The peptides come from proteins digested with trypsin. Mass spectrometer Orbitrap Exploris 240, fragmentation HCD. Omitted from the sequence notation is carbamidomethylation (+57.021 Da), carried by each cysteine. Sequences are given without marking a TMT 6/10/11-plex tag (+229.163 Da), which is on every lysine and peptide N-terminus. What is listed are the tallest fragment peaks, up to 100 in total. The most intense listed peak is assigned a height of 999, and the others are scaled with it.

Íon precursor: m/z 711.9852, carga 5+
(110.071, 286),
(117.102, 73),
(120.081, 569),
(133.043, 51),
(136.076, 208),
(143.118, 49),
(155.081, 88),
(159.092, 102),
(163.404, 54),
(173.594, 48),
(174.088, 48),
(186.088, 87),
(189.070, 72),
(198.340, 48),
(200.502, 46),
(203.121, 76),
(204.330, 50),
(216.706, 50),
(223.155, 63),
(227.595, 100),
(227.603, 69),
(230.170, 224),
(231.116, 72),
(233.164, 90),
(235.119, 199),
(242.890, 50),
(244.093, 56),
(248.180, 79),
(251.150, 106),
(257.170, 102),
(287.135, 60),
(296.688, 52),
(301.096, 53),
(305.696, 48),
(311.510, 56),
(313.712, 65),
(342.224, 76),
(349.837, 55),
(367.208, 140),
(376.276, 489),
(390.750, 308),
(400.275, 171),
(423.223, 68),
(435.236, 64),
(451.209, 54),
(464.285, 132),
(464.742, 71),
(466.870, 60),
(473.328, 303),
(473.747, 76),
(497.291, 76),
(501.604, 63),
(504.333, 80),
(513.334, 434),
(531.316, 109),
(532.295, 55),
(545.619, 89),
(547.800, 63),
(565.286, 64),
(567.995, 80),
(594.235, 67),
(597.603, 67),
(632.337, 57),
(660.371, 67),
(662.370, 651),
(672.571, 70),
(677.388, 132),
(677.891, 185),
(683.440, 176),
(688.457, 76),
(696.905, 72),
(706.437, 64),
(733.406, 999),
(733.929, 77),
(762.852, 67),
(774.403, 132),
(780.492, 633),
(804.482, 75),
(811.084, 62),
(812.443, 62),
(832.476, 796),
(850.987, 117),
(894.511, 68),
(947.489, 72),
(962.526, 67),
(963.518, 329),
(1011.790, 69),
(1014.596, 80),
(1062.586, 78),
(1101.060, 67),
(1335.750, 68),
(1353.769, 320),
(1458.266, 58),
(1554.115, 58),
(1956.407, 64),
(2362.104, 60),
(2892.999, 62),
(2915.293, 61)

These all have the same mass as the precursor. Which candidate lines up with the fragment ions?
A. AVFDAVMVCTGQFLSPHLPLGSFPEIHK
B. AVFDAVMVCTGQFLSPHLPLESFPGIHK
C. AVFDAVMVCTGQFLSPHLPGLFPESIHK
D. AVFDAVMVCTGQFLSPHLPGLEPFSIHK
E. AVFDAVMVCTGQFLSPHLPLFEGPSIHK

B: AVFDAVMVCTGQFLSPHLPLESFPGIHK.

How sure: confident, 99%
Fragment annotation: y1 (376.276), y2 (513.334), y2++ (257.170), y3++ (313.712), y4 (683.440), y4++ (342.224), y5 (780.492), y5++ (390.750), y6++ (464.285), y7 (1014.596), y10 (1353.769), y10++ (677.388), y11++ (733.929), y13++ (850.987), y14++ (894.511), b2 (400.275), b4 (662.370), b5 (733.406), b6 (832.476), b7 (963.518), b8 (1062.586), y10-H2O (1335.750), a6 (804.482), int(PG) (155.081), int(GQ) (186.088), int(VM-CO) (203.121), int(HL-CO) (223.155), int(VM) (231.116), int(PH) (235.119), int(HL) (251.150), int(TGQ) (287.135), int(LSPH) (435.236), H immonium (110.071), F immonium (120.081), C(cam) immonium (133.043), tag ion (230.170), y10++ isotope (677.891)